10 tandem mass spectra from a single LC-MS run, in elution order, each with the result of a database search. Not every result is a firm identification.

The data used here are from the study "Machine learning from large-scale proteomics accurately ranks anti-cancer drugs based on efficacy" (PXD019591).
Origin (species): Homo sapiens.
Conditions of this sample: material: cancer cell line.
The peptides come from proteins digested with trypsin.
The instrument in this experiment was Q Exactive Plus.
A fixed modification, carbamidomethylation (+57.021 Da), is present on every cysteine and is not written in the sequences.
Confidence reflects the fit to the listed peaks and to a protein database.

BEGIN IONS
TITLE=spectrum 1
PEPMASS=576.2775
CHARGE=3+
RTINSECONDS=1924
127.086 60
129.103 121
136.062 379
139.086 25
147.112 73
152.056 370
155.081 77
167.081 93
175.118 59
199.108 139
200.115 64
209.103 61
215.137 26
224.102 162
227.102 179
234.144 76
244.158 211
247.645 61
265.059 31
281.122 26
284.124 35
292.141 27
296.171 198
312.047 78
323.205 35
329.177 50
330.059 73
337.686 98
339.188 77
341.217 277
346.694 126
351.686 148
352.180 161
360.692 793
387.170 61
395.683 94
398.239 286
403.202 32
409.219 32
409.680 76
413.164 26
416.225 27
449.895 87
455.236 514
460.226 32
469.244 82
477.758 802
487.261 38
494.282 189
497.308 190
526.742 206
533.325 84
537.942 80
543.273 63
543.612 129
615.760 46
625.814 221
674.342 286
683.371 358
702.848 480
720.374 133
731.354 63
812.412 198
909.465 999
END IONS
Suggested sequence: no reliable match

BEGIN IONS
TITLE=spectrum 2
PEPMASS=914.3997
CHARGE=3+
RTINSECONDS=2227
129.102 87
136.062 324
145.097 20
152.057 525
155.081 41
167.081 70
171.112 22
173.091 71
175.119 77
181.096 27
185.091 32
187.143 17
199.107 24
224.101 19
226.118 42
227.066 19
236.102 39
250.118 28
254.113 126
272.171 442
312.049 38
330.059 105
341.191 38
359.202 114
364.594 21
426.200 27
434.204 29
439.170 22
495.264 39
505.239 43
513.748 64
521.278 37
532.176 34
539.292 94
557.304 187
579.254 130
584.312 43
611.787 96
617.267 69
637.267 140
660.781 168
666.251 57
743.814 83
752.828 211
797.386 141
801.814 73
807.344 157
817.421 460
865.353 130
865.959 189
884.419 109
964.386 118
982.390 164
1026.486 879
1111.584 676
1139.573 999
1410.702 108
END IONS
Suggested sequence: ATASPRPSSGNIPSSPT[+79.9663]ASGGGS[+79.9663]PTSPR 50%; or ATASPRPSSGNIPSSPT[+79.9663]ASGGGSPTS[+79.9663]PR 25%; or another sequence or form 25%
Too few site-determining ions to place the modification firmly.
Labelled peaks for the leading candidate:
145.097 a2
155.081 b2-H2O
167.081 internal SP-H2O
171.112 internal PT-CO
173.091 b2
175.119 y1
181.096 internal PT-H2O
185.091 internal SP
199.107 internal PT
226.118 b3-H2O
272.171 y2
341.191 b7 2+
359.202 y3
505.239 b11-NH3 2+
513.748 b11 2+
539.292 y5-H2O
557.304 y5
584.312 b6
617.267 y13-H3PO4 2+
660.781 y14-H3PO4 2+
666.251 y13 2+
752.828 y16-H3PO4 2+
797.386 y9-H3PO4
801.814 y16 2+
884.419 y10-H3PO4
964.386 y10-H2O
982.390 y10
1026.486 b11
1111.584 a12
1139.573 b12
1410.702 b15

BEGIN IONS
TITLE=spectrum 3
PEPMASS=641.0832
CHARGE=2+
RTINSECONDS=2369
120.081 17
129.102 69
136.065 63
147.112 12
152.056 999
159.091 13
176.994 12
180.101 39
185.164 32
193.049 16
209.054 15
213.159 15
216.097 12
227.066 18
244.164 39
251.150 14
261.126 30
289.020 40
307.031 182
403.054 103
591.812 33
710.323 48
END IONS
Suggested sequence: none found

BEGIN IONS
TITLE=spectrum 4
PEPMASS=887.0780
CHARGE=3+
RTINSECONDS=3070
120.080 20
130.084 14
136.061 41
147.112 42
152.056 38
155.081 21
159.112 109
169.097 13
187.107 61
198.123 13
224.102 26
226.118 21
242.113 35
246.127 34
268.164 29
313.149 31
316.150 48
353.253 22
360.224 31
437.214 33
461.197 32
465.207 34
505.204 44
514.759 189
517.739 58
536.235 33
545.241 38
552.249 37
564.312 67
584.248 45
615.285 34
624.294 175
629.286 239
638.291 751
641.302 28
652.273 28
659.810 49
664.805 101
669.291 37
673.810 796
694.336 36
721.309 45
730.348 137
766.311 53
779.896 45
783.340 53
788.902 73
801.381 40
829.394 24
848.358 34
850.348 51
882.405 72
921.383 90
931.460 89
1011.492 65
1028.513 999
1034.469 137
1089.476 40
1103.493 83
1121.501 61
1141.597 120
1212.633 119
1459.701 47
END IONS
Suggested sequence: no confident match

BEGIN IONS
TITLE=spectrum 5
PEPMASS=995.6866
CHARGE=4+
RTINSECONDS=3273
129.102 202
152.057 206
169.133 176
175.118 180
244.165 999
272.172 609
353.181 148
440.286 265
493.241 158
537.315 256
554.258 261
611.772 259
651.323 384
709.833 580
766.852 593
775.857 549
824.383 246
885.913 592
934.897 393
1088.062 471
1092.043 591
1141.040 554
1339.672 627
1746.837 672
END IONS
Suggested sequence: no reliable match

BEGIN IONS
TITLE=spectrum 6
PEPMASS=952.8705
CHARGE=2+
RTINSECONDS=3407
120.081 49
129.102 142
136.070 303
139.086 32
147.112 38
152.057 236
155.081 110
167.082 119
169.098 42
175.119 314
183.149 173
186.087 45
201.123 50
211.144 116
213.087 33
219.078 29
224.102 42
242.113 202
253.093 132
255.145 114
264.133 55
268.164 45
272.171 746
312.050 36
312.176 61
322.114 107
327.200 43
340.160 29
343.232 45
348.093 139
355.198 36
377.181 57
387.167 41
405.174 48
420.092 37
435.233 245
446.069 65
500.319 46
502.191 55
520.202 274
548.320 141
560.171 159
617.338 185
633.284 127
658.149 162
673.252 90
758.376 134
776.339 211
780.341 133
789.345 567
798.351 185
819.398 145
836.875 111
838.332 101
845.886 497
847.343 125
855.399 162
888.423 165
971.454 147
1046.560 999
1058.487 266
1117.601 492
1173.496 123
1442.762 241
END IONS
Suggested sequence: LPGSYDS[+79.9663]TSSDS[+79.9663]LYPR 75%; or LPGSYDSTS[+79.9663]SDS[+79.9663]LYPR 10%; or LPGSYDST[+79.9663]SSDS[+79.9663]LYPR 5%
Too few site-determining ions to place the modification firmly.
Labelled peaks for the leading candidate:
175.119 y1
183.149 a2
211.144 b2
224.102 internal PGS-H2O
242.113 internal PGS
255.145 y2-NH3
268.164 b3
272.171 y2
327.200 a4
355.198 b4
405.174 internal PGSY
435.233 y3
520.202 internal PGSYD
548.320 y4
617.338 y5-H3PO4
633.284 b6
819.398 y7-H3PO4
847.343 y15-H3PO4 2+

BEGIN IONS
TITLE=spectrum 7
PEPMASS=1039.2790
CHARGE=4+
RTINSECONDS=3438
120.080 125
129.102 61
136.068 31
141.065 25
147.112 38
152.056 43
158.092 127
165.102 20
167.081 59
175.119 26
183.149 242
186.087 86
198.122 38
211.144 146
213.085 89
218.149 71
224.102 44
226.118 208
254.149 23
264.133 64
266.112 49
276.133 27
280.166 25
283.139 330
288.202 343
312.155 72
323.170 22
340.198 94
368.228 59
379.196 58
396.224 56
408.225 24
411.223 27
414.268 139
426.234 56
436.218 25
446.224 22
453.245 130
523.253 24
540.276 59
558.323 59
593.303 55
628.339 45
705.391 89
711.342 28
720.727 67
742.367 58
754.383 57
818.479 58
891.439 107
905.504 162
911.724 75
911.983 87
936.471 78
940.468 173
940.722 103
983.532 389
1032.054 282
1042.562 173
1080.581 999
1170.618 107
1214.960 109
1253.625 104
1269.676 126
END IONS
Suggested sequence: NAPLPS[+79.9663]LQNGPNTPNKPSSPPPPQQFVVQHSLFGSPVAK 30%; or NAPLPSLQNGPNT[+79.9663]PNKPSSPPPPQQFVVQHSLFGSPVAK 30%; or NAPLPSLQNGPNTPNKPSS[+79.9663]PPPPQQFVVQHSLFGSPVAK 25%; or NAPLPSLQNGPNTPNKPS[+79.9663]SPPPPQQFVVQHSLFGSPVAK 5%
Too few site-determining ions to place the modification firmly.
Labelled peaks for the leading candidate:
120.080 Imm-F
129.102 y1-H2O
147.112 y1
158.092 a2
183.149 internal PL-CO
186.087 b2
198.122 internal PQ-CO
211.144 internal PL
218.149 y2
226.118 internal PQ
266.112 b3-NH3
276.133 internal QF
283.139 b3
323.170 internal PPQ
340.198 internal PNK
368.228 a4
379.196 b4-NH3
396.224 b4
414.268 y4
558.323 y6
705.391 y7
720.727 y20 3+
818.479 y8
905.504 y9
983.532 y18 2+
1032.054 y19 2+
1042.562 y10
1080.581 y20 2+
1170.618 y11
1253.625 y35 3+
1269.676 y12

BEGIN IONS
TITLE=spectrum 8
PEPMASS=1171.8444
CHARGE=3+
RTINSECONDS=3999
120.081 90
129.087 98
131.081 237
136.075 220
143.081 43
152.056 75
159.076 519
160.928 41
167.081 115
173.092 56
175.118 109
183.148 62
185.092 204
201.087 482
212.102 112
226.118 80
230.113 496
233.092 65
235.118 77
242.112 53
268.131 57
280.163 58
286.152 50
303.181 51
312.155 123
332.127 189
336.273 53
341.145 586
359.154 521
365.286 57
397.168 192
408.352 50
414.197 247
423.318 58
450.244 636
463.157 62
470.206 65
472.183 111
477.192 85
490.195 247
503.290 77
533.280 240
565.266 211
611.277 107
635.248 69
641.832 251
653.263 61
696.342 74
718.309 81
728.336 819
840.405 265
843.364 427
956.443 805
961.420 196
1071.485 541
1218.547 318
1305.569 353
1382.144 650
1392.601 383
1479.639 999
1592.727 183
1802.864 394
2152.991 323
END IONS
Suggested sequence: SAAEMYGSVTEHPSPS[+79.9663]PLLSSSFDLDYDFQR 50%; or SAAEMYGSVTEHPS[+79.9663]PSPLLSSSFDLDYDFQR 40%; or SAAEMYGS[+79.9663]VTEHPSPSPLLSSSFDLDYDFQR 5%
Too few site-determining ions to place the modification firmly.
Labelled peaks for the leading candidate:
120.081 Imm-F
131.081 a2
136.075 Imm-Y
143.081 internal AA
159.076 b2
167.081 internal PS-H2O
173.092 internal AE-CO
175.118 y1
185.092 internal PS
201.087 internal AE
212.102 b3-H2O
230.113 b3
235.118 internal HP
286.152 y2-NH3
303.181 y2
332.127 internal AEM
341.145 b4-H2O
359.154 b4
450.244 y3
470.206 y7-NH3 2+
472.183 b5-H2O
490.195 b5
565.266 y4
635.248 b6-H2O
653.263 b6
728.336 y5
843.364 y6
956.443 y7
961.420 b18 2+
1071.485 y8
1218.547 y9
1305.569 y10
1382.144 y25-H3PO4 2+
1392.601 y11
1479.639 y12
1592.727 y13
1802.864 y15
2152.991 y19-H3PO4

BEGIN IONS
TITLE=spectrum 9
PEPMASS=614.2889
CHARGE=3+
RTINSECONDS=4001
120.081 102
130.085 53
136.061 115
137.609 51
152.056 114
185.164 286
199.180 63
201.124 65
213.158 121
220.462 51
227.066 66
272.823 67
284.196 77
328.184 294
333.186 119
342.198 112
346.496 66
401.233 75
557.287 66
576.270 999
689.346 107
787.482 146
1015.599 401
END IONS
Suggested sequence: LLGMGLS[+79.9663]EAEAIGADSAR 60%; or another sequence or form 40%
Labelled peaks:
199.180 a2
284.196 b3
333.186 y3
576.270 y6
689.346 y7

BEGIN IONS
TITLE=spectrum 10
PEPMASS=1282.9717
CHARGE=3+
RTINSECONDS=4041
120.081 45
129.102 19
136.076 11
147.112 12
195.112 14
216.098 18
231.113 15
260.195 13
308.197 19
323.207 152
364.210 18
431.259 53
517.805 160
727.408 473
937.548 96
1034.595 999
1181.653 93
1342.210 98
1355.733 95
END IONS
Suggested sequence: FTSSQTQSPTPPKPPS[+79.9663]PSFELGLSSFPPLPGAAGNLK 20%; or FTSSQTQS[+79.9663]PTPPKPPSPSFELGLSSFPPLPGAAGNLK 15%; or FTSSQTQSPT[+79.9663]PPKPPSPSFELGLSSFPPLPGAAGNLK 10%; or another sequence or form 55%
Too few site-determining ions to place the modification firmly.
Labelled peaks for the leading candidate:
120.081 Imm-F
129.102 y1-H2O
147.112 y1
195.112 internal PP
216.098 internal SQ
231.113 b2-H2O
260.195 y2
308.197 internal PPL
323.207 internal PPK
364.210 y8 2+
431.259 y4
517.805 y11 2+
727.408 y8
937.548 y10
1034.595 y11
1181.653 y12
1355.733 y14